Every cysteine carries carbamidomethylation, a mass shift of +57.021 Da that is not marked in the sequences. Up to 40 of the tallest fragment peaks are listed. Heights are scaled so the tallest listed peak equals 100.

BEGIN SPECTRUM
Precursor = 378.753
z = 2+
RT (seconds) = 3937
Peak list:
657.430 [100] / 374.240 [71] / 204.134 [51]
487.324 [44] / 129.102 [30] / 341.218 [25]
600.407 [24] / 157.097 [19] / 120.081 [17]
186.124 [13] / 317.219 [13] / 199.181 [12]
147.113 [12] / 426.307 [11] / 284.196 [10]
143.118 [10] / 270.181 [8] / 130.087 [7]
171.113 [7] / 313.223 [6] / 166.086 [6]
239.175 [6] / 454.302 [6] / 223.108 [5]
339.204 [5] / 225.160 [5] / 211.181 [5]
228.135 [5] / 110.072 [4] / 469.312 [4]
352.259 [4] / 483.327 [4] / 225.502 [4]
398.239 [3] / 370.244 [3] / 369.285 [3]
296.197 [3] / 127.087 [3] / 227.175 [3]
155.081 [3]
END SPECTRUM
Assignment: VGLIGLGK - 99%
Modifications: none
Formula: C35H65N9O9
Matched intensity: 81%
Bonds covered: 7 of 7
Measured neutral mass: 755.491 Da
Order taken from the database: none
Assigned peaks: 147.113 [y1] | 204.134 [y2] | 317.219 [y3] | 374.240 [y4] | 487.324 [y5] | 600.407 [y6] | 657.430 [y7] | 157.097 [b2] | 270.181 [b3] | 130.087 [y1-NH3] | 186.124 [y2-H2O] | 129.102 [a2] | 143.118 [internal GL-CO] | 171.113 [internal GL] | 199.181 [internal LI-CO] | 227.175 [internal LI] | 228.135 [internal GLG] | 284.196 [internal GLI] | 341.218 [internal GLIG]

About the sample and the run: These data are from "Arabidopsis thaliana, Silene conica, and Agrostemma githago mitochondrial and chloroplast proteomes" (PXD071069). Experimental condition: organism: Arabidopsis thaliana; strain: Col-0; material: purified chloroplasts from rosette leaves; time: about 9 weeks after sowing; medium: potting mix, short day (10 h light); extract: PreOmics iST lysis, S-trap tryptic digest. The peptides come from proteins digested with trypsin. Data were collected with HCD fragmentation on Q Exactive HF.